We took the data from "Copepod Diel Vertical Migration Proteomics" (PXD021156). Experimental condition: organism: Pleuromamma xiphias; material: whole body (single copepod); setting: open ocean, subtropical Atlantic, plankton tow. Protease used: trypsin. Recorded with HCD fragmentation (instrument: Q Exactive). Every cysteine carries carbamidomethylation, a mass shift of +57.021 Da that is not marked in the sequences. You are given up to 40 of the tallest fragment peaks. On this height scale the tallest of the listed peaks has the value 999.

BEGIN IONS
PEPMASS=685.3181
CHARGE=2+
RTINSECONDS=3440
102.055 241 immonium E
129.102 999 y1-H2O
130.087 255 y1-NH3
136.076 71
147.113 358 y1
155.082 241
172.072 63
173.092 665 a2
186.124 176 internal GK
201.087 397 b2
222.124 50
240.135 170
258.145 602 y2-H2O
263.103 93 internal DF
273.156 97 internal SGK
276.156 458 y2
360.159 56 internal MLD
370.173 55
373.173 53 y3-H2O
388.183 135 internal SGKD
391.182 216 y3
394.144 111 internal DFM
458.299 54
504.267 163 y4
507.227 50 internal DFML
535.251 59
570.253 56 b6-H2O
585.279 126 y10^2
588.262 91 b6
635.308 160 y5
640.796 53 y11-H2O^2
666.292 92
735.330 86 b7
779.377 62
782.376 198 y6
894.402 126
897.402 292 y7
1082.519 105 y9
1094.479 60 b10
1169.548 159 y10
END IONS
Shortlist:
  AESGKDFMLDEK (prob. 0.99)
Calculated mass: 1368.6231 Da